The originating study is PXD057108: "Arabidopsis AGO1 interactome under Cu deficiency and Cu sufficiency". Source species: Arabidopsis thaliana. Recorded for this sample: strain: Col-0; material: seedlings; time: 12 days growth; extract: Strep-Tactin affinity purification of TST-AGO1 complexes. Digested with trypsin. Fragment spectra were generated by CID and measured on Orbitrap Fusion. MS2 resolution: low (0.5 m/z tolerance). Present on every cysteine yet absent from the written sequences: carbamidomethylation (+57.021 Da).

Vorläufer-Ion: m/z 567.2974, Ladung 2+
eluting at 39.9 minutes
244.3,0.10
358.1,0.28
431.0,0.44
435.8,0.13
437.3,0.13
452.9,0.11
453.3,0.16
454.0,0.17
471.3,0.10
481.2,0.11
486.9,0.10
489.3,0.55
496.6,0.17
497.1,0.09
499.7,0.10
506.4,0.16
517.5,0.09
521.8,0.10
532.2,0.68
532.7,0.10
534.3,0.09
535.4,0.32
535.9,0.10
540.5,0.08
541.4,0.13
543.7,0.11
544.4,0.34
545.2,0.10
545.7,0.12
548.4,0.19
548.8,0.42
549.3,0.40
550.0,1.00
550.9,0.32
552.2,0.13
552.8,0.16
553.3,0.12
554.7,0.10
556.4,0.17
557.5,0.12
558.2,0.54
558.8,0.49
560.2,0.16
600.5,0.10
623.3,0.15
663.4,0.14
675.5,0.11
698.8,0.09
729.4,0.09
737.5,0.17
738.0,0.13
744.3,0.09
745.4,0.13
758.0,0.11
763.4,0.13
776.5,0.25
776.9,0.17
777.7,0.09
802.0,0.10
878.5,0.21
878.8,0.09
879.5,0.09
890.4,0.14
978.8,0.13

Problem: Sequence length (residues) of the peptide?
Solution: Peptide length = 10 residues.

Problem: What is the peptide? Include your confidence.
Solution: {"GVVDYELNPK": "99%"}

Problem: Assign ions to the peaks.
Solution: 244.3 y2, 358.1 y3, 453.3 y4-H2O, 471.3 y4, 489.3 y8++, 534.3 b5, 558.2 precursor-H2O++, 600.5 y5, 663.4 b6, 763.4 y6, 776.5 b7, 878.5 y7, 890.4 b8